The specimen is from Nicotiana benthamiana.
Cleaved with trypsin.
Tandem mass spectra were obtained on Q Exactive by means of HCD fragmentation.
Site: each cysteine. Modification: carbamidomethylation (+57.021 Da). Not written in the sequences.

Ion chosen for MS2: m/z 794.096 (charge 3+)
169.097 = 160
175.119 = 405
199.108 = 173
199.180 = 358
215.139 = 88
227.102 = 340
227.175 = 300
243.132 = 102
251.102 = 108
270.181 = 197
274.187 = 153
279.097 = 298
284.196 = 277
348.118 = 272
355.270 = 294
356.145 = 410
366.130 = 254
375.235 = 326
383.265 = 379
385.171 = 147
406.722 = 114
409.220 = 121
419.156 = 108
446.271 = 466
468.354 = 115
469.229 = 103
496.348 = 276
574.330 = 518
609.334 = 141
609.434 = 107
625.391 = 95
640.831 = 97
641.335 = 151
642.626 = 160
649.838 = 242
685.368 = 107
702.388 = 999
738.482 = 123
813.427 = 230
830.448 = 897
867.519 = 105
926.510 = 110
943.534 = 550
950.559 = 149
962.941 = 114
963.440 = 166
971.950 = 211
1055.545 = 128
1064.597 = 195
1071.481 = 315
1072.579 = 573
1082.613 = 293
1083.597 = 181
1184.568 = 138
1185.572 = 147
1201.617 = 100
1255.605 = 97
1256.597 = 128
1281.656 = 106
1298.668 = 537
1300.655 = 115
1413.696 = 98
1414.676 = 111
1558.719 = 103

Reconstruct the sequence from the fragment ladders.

Precursor neutral mass is 2379.266 Da (m/z 794.096, charge state 3+).

Beginning at water plus a proton (19.018), read the y ions from the C-terminus:
y1 175.119: +156.101 = R
y2 274.187: +99.068 = V
y3 375.235: +101.048 = T
y4 446.271: +71.036 = A
y5 574.330: +128.059 = Q
y6 702.388: +128.058 = Q
y7 830.448: +128.060 = Q
y8 943.534: +113.086 = L/I
y9 1072.579: +129.045 = E
y10 1201.617: +129.038 = E
y11 1298.668: +97.051 = P
Intact peptide (MH+) less the final y ion: 1081.61 = a stretch that the mass alone does not identify

b series, N-terminal residue first, counted from a proton (1.007):
b2 227.175: +226.168 = maybe L/I + L/I
b3 284.196: +57.021 = G
b4 383.265: +99.069 = V
b5 496.348: +113.083 = L/I
b6 609.434: +113.086 = L/I
b7 738.482: +129.048 = E
b8 867.519: +129.037 = E
b10 1082.613: +215.094 = possibly N + T, or Q + S (order not shown)

From these steps alone: <gap 226.168>GVLLEE<gap 215.094>PEELQQQATVR. I and L are not distinguished.

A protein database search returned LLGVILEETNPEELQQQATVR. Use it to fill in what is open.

- LL: calculated 226.168, observed 226.168
- TN: calculated 215.091, observed 215.094
Whole peptide: calculated 2379.265 Da, measured 2379.266.

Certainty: 99%
Marked peaks:
y1 175.119
int(PE-CO) 199.108
a2 199.180
int(LE-CO) 215.139
int(PE) 227.102
b2 227.175
int(LE) 243.132
int(LGV) 270.181
y2 274.187
b3 284.196
a4 355.270
int(PEE) 356.145
y3 375.235
b4 383.265
y7-H2O++ 406.722
y4 446.271
a5 468.354
int(PEEL) 469.229
b5 496.348
y5 574.330
b6 609.434
y11-H2O++ 640.831
y11-H2O++ iso1 641.335
y11++ 649.838
y6-NH3 685.368
y6 702.388
b7 738.482
y7-NH3 813.427
y7 830.448
b8 867.519
y8-NH3 926.510
y8 943.534
b9-H2O 950.559
y9-NH3 1055.545
b10-H2O 1064.597
y9 1072.579
b10 1082.613
y10 1201.617
y11 1298.668